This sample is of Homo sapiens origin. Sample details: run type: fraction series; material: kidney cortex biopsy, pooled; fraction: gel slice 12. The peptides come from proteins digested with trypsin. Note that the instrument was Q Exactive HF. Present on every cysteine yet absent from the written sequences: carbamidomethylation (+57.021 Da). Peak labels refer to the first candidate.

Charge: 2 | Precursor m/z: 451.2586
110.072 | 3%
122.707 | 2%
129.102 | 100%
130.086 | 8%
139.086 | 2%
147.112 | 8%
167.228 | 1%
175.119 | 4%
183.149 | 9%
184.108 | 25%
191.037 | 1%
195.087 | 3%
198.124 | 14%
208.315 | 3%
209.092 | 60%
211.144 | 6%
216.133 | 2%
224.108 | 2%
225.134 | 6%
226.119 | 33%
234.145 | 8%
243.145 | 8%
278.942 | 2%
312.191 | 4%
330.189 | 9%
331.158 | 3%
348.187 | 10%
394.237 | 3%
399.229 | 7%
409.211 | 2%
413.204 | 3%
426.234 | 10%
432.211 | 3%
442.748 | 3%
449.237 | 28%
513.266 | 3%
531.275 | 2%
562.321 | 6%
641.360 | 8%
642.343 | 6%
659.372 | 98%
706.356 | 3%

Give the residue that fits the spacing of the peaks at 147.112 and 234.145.
A gap of 87.033 fits serine (S), residue mass 87.032.

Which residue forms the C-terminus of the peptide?
Residue: lysine (K).

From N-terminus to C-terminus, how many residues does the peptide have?
A total of 8 residues.

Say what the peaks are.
{"147.112": "y1 +K", "234.145": "y2 +S", "348.187": "y3 +N", "449.237": "y4 +T", "562.321": "y5 +I", "659.372": "y6 +P", "330.189": "y6^2", "394.237": "y7^2 +K", "243.145": "b2 +NK", "129.102": "y1-18", "130.086": "y1-17", "216.133": "y2-18", "331.158": "y3-17", "432.211": "y4-17", "641.360": "y6-18", "642.343": "y6-17", "225.134": "b2-18", "226.119": "b2-17", "442.748": "precursor-17^2", "183.149": "internal PI-28", "211.144": "internal PI", "312.191": "internal PIT", "426.234": "internal PITN", "513.266": "internal PITNS"}

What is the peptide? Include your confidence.
NKPITNSK (secure)

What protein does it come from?
Eukaryotic translation initiation factor 2A (EIF2A, Q9BY44), residues 453 to 460.

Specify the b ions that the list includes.
b2.

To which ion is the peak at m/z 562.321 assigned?
m/z 562.321 is identified as y5, representing the last 5 residues (ITNSK), charge 1+.

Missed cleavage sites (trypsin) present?
No, none.